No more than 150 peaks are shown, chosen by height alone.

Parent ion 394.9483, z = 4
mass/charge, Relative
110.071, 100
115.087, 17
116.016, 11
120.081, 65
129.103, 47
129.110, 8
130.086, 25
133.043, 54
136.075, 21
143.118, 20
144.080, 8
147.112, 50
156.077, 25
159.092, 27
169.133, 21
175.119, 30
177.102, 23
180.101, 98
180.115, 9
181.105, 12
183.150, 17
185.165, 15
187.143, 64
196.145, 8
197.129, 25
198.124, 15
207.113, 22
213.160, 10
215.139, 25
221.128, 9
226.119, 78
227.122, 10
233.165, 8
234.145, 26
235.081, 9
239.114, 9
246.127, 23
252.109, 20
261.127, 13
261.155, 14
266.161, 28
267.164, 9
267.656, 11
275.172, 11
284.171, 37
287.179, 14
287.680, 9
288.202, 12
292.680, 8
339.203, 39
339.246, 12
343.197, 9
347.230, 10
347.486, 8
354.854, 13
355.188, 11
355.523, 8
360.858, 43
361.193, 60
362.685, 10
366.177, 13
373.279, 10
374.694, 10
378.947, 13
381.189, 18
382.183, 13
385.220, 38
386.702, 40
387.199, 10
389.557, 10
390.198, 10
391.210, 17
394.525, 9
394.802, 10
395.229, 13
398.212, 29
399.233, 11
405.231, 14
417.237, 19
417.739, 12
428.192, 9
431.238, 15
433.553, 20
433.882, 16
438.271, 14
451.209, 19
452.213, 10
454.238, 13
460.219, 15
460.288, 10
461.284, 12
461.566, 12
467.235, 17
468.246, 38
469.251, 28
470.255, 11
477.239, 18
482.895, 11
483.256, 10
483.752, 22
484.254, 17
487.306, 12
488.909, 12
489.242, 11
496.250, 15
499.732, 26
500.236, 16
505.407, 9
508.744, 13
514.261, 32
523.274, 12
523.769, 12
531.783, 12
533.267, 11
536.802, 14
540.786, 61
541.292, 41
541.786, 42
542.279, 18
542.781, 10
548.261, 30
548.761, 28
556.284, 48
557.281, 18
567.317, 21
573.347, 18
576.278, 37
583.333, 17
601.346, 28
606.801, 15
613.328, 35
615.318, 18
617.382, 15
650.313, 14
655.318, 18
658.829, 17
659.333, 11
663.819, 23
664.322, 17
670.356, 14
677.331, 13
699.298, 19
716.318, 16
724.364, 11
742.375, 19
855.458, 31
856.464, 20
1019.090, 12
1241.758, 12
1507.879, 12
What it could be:
  LM[+15.9949]SFRPIC[+57.0215]SANHK: high
Formula: C67H109N21O19S2 | Calculated monoisotopic mass: 1575.7650 Da | Backbone bonds with an ion: 8 of 12 | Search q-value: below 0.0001
Annotation:
110.071	H immonium
120.081	F immonium
129.103	y1-H2O
130.086	y1-NH3
133.043	C(cam) immonium
147.112	y1
261.127	b2
266.161	y2-H2O
267.164	y2-H2O isotope
284.171	y2
366.177	b6-NH3^2+
374.694	b6^2+
378.947	precursor-CH4SO^4+
381.189	y3-NH3
391.210	int SFR
398.212	y3
431.238	b7^2+
533.267	y9-NH3^2+
556.284	y5
606.801	y10-NH3^2+
615.318	y10^2+
650.313	y11-NH3^2+
658.829	y11^2+
659.333	y11^2+ isotope
699.298	y6-NH3
716.318	y6
Probably mixed in: VPQIEVETHK [z=3] - b2 197.129, y3 385.220, b4 438.271, y4 514.261, b5 567.317, y5 613.328, y6 742.375, y7 855.458

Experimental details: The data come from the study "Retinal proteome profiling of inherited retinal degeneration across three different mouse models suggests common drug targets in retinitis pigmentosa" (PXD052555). The biological source of the sample is Mus musculus. Sample conditions: material: retina; genotype: Pde6b rd10 homozygous; health: retinitis pigmentosa model; time: postnatal day 38; setting: dark rearing to postnatal day 28, then cyclic light rearing for 9 days; sex: male. The peptides result from digestion with trypsin. Fragmentation by HCD; spectra measured on Q Exactive.